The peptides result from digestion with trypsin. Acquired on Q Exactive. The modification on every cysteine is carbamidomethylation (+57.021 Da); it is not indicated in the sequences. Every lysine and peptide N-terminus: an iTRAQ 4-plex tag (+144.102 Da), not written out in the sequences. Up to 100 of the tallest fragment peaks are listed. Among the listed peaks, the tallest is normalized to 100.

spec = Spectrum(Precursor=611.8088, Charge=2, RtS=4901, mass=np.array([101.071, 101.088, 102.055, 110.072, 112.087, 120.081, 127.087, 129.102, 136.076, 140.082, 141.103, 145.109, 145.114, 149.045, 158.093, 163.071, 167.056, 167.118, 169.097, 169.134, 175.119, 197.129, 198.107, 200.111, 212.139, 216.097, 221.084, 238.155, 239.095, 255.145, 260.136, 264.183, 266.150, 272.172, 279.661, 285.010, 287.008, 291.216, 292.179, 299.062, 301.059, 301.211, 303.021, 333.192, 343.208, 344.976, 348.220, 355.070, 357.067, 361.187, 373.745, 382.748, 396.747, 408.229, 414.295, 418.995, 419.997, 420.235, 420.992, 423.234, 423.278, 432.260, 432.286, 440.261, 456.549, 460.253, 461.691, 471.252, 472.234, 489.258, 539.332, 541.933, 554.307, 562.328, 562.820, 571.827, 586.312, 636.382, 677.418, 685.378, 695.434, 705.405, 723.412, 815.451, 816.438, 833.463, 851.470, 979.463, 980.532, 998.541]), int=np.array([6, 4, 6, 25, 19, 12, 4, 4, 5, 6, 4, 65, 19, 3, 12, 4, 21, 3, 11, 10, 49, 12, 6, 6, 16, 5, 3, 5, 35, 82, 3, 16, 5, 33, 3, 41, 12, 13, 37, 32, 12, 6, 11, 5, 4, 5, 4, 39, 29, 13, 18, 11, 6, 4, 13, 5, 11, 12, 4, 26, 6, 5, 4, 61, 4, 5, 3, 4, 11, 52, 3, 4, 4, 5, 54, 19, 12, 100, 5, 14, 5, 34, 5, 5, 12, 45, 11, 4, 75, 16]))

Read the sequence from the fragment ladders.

Precursor at m/z 611.8088 and 2+, hence neutral mass 1221.603 Da.

y series, reading in from the C-terminus, initial value water plus a proton (19.018):
y1 175.119: +156.101 = R
y2 272.172: +97.053 = P
y3 343.208: +71.036 = A
y4 440.261: +97.053 = P
y5 539.332: +99.071 = V
y6 636.382: +97.050 = P
MH+ exceeds the last y ion by 586.23, corresponding to an unassigned stretch

b ions, from the N-terminus, starting at a proton (1.007):
b1 292.179: +291.172 = F with the terminal +144.10
b2 420.235: +128.056 = Q

The complement of y 636.382 lies 167.00 from b 420.235: S(+79.97)

The peptide that matches is FQS[Phospho]PVPAPR, with a calculated mass of 1221.603 Da.

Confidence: almost certain
Matched peaks: y1 (175.119), y2 (272.172), y3 (343.208), y4 (440.261), y5 (539.332), y6 (636.382), b1 (292.179), b2 (420.235), y1-NH3 (158.093), y2-NH3 (255.145), y4-NH3 (423.234), y7-H3PO4 (705.405), y8-H3PO4 (833.463), b3-H3PO4 (489.258), b4-H3PO4 (586.312), b5-H3PO4 (685.378), a1 (264.183), parent-H3PO4(2+) (562.820), int PA-CO (141.103), int PA (169.097), int PV-CO (169.134), int PV (197.129), int PAP (266.150), immonium Q (101.071), immonium R-NH3 (112.087), immonium F (120.081), tag ion (145.109)